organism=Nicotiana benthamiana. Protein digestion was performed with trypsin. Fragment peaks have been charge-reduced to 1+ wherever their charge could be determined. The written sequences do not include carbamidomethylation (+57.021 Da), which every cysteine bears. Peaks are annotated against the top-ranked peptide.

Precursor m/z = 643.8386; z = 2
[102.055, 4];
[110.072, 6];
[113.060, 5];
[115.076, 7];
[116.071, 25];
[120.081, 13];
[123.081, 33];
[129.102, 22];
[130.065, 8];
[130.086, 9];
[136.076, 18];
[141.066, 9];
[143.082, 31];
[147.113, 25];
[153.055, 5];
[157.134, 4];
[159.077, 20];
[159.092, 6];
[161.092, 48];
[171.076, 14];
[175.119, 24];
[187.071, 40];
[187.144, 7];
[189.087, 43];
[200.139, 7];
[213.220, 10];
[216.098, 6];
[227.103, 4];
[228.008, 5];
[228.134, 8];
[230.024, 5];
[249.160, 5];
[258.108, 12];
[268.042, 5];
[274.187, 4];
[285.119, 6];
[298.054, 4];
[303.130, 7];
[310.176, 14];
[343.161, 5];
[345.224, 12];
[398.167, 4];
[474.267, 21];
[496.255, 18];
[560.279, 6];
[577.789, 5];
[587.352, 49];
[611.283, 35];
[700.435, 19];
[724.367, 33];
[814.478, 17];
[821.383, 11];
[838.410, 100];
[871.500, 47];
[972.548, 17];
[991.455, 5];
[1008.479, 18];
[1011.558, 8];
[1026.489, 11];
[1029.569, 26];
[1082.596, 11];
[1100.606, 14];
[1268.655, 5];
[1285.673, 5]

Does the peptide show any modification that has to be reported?
No, there is none to report.

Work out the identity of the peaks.
- y(1), 175.119
- y(2), 274.187
- y(3), 345.224
- y(4), 474.267
- y(5), 587.352
- y(6), 700.435
- y(7), 814.478
- y(8), 871.500
- y(9), 972.548
- y(10), 1029.569
- y(11), 1100.606
- b(2), 187.071
- b(3), 258.108
- y(10)-H2O, 1011.558
- y(11)-H2O, 1082.596
- b(5)-H2O, 398.167
- a(2), 159.077
- int(GTG), 216.098
- E immonium, 102.055

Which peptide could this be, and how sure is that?
GEAGTGNIIEAVR
Reliability: near certain, 99%
Close rivals: none

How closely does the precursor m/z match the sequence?
The calculated m/z is 643.8386, so the error is 0.0 ppm.

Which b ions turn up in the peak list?
b2 and b3.

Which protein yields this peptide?
pyridoxal 5'-phosphate synthase (glutamine hydrolyzing) (LOC104246086, A0A1U7YLK6, Nicotiana sylvestris), residues 167 to 179.